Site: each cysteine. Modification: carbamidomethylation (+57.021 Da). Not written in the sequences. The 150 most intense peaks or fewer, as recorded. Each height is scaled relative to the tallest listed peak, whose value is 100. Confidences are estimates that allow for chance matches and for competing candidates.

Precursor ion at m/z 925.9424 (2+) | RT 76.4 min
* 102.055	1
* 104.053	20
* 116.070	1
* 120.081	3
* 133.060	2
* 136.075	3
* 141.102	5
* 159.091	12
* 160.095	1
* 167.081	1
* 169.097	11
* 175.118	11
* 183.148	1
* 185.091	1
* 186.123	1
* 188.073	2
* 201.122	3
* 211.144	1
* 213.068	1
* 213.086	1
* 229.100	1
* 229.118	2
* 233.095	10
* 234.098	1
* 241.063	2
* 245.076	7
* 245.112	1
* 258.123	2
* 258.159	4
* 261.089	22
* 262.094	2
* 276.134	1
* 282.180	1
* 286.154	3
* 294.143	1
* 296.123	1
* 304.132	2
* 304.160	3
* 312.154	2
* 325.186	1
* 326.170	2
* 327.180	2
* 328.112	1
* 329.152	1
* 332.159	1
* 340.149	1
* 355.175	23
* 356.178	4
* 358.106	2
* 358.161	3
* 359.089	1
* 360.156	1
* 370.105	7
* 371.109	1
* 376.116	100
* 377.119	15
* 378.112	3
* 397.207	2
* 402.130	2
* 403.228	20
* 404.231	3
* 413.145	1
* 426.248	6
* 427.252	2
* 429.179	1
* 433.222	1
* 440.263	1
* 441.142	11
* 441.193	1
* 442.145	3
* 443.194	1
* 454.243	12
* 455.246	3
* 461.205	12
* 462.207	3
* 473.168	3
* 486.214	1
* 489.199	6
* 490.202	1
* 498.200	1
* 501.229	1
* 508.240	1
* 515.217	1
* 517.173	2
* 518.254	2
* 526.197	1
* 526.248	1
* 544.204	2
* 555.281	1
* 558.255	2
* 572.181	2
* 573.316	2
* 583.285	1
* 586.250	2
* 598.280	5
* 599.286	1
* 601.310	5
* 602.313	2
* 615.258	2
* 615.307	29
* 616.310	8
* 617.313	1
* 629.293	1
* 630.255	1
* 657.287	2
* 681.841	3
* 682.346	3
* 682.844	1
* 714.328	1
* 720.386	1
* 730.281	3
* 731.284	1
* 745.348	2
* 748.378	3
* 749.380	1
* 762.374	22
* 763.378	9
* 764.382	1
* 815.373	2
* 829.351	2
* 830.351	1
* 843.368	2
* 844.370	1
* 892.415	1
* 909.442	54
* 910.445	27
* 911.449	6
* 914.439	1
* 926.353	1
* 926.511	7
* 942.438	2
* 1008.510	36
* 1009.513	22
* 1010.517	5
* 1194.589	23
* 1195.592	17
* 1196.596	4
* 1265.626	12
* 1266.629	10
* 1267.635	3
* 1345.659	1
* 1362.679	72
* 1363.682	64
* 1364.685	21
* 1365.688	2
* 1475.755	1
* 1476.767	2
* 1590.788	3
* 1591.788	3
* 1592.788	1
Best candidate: MEDLPAWVFFPDVER
Est. probability: 0.99
Not ruled out: none close
Elemental formula: C87H123N19O24S
Calculated monoisotopic mass: 1849.8709 Da
Backbone bonds with an ion: 13 of 14
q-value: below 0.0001
Source protein: Extended synaptotagmin-2-A-like isoform X1 (LOC116301742, A0A6P8IIN0)
Neutral mass: 1849.870 Da
Residues the ladder does not order: M1-E2
Assigned peaks: 175.118 [y1], 304.160 [y2], 403.228 [y3], 518.254 [y4], 615.307 [y5], 762.374 [y6], 909.442 [y7], 1008.510 [y8], 1194.589 [y9], 1265.626 [y10], 1362.679 [y11], 681.841 [y11++], 1475.755 [y12], 1590.788 [y13], 261.089 [b2], 376.116 [b3], 489.199 [b4], 586.250 [b5], 657.287 [b6], 843.368 [b7], 942.438 [b8], 501.229 [y4-NH3], 598.280 [y5-NH3], 745.348 [y6-NH3], 892.415 [y7-NH3], 1345.659 [y11-NH3], 358.106 [b3-H2O], 233.095 [a2], 461.205 [a4], 558.255 [a5], 629.293 [a6], 815.373 [a7], 914.439 [a8], 141.102 [internal PA-CO], 169.097 [internal PA], 183.148 [internal LP-CO], 185.091 [internal PD-CO], 201.122 [internal DL-CO], 211.144 [internal LP], 213.086 [internal PD], 229.118 [internal DL], 245.076 [internal ED], 258.123 [internal AW], 258.159 [internal WV-CO], 282.180 [internal LPA], 286.154 [internal WV], 312.154 [internal PDV], 326.170 [internal DLP], 340.149 [internal EDL-H2O], 355.175 [internal PAW], 358.161 [internal EDL], 360.156 [internal FPD], 397.207 [internal DLPA], 433.222 [internal WVF], 441.193 [internal PDVE], 454.243 [internal PAWV], 601.310 [internal PAWVF], 748.378 [internal PAWVFF], 102.055 [E immonium], 104.053 [M immonium], 120.081 [F immonium], 159.091 [W immonium], 160.095 [W immonium isotope], 234.098 [a2 isotope], 262.094 [b2 isotope], 356.178 [internal PAW isotope], 377.119 [b3 isotope], 404.231 [y3 isotope], 455.246 [internal PAWV isotope], 462.207 [a4 isotope], 490.202 [b4 isotope], 599.286 [y5-NH3 isotope], 602.313 [internal PAWVF isotope], 616.310 [y5 isotope], 617.313 [y5 2nd isotope], 682.346 [y11++ isotope], 682.844 [y11++ 2nd isotope], 749.380 [internal PAWVFF isotope], 763.378 [y6 isotope], 764.382 [y6 2nd isotope], 844.370 [b7 isotope], 910.445 [y7 isotope], 911.449 [y7 2nd isotope], 1009.513 [y8 isotope], 1010.517 [y8 2nd isotope], 1195.592 [y9 isotope], 1196.596 [y9 2nd isotope], 1266.629 [y10 isotope], 1267.635 [y10 2nd isotope], 1363.682 [y11 isotope], 1364.685 [y11 2nd isotope], 1365.688 [y11 3rd isotope], 1476.767 [y12 isotope], 1591.788 [y13 isotope], 1592.788 [y13 2nd isotope]

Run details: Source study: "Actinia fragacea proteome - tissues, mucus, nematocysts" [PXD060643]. Organism of origin: Actinia fragacea. The sample: material: nematocysts; extract: SDT buffer protein extract, trypsin digest. Digest: trypsin. The mass spectrometer was Q Exactive HF.